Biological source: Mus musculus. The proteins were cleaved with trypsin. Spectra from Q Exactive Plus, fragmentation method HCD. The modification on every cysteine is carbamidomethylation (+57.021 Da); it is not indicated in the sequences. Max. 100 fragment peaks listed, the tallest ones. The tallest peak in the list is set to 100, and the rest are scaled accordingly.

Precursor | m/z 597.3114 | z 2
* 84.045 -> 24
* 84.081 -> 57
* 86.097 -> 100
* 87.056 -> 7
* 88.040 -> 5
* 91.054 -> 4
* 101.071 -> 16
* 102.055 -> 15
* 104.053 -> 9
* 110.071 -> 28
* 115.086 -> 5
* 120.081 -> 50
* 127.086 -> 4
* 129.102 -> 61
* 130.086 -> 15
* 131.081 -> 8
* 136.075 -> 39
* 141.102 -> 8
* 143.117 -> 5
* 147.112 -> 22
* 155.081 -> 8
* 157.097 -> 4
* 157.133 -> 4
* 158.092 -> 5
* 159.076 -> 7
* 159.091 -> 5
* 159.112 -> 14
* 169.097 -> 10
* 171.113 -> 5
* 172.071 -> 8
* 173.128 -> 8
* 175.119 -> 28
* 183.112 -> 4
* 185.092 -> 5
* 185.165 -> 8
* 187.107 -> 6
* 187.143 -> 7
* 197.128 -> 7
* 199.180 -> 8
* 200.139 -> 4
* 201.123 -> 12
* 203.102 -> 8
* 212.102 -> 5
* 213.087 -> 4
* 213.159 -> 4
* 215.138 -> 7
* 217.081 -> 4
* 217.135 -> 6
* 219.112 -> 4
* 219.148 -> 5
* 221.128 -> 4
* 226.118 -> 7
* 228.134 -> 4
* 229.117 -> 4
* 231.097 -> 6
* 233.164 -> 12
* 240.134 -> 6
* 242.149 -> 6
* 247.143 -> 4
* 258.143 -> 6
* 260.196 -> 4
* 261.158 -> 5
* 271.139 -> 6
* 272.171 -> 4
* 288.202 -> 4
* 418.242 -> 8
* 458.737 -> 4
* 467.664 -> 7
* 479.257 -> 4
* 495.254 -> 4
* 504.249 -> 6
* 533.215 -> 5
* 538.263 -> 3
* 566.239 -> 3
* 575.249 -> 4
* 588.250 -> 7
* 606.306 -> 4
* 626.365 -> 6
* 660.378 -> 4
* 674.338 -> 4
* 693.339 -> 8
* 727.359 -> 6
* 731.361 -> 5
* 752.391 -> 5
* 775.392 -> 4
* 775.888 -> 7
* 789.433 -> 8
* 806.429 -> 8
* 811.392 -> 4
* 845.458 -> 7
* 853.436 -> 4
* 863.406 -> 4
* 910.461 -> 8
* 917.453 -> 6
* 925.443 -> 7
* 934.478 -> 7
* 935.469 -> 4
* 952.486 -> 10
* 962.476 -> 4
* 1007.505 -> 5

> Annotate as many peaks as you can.
y(1) +R at 175.12, y(4) +ESF at 538.26, y(6) +TL at 752.39, y(7) +T at 853.44, y(8) +G at 910.46, y(9) +P at 1007.51, b(2) +SV at 187.11, y(1)-NH3 at 158.09, y(9)-H2O²⁺ at 495.25, b(2)-H2O at 169.10, a(2) at 159.11, immonium E-H2O at 84.05, immonium L/I at 86.10, immonium E at 102.06, immonium F at 120.08

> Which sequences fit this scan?
* SVPGTTLESFR, probability 99%